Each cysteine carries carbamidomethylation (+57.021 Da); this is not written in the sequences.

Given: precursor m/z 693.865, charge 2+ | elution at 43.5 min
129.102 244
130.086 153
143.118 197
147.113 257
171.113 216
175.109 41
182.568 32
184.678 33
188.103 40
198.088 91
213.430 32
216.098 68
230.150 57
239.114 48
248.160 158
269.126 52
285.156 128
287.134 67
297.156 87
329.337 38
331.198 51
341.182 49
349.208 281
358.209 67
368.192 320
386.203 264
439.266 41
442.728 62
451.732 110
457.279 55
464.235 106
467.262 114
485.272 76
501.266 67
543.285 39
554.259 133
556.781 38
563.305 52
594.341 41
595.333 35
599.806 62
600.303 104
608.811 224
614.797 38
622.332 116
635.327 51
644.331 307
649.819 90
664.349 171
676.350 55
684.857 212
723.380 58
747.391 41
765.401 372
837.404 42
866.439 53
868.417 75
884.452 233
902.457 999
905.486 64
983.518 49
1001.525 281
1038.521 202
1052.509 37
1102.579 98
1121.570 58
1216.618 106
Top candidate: VANTVHTTVDTTK
Match probability: 99%
Could also be: -
Modified residues: none; Chemical formula: C58H99N17O22; Calculated mass: 1385.7151 Da; Intensity explained: 87%; Bond coverage: 12 of 12; From protein: Perilipin-4-like isoform X1 (LOC113502218, A0A7E5WFK9); Protein's organism: Trichoplusia ni; Measured neutral mass: 1385.715 Da; Cleavage: one end was not made by the enzyme; Residues whose order the peaks leave open: none
Labelled peaks:
m/z 147.113: y1
m/z 248.160: y2
m/z 349.208: y3
m/z 464.235: y4
m/z 563.305: y5
m/z 664.349: y6
m/z 765.401: y7
m/z 902.457: y8
m/z 451.732: y8(2+)
m/z 1001.525: y9
m/z 501.266: y9(2+)
m/z 1102.579: y10
m/z 1216.618: y11
m/z 608.811: y11(2+)
m/z 644.331: y12(2+)
m/z 171.113: b2
m/z 285.156: b3
m/z 386.203: b4
m/z 485.272: b5
m/z 622.332: b6
m/z 723.380: b7
m/z 1038.521: b10
m/z 129.102: y1-H2O
m/z 130.086: y1-NH3
m/z 230.150: y2-H2O
m/z 331.198: y3-H2O
m/z 747.391: y7-H2O
m/z 884.452: y8-H2O
m/z 442.728: y8-H2O(2+)
m/z 983.518: y9-H2O
m/z 599.806: y11-H2O(2+)
m/z 600.303: y11-NH3(2+)
m/z 635.327: y12-H2O(2+)
m/z 368.192: b4-H2O
m/z 467.262: b5-H2O
m/z 905.486: b9-H2O
m/z 143.118: a2
m/z 358.209: a4
m/z 457.279: a5
m/z 684.857: prec-H2O(2+)
m/z 188.103: int. NT-CO
m/z 198.088: int. NT-H2O
m/z 216.098: int. NT
m/z 239.114: int. HT
m/z 269.126: int. ANT-H2O
m/z 287.134: int. ANT

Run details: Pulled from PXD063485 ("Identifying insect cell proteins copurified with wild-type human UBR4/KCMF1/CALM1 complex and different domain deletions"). The analysed material came from Trichoplusia ni. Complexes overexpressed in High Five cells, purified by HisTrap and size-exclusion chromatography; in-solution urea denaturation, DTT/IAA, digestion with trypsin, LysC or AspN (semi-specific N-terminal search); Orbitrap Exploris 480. The sample: strain: High Five cells; material: purified recombinant human UBR4/KCMF1/CALM1 complex with copurified insect proteins; extract: HisTrap affinity and size-exclusion purification. The digestion used trypsin. Spectra were acquired by HCD fragmentation; the instrument was Orbitrap Exploris 480.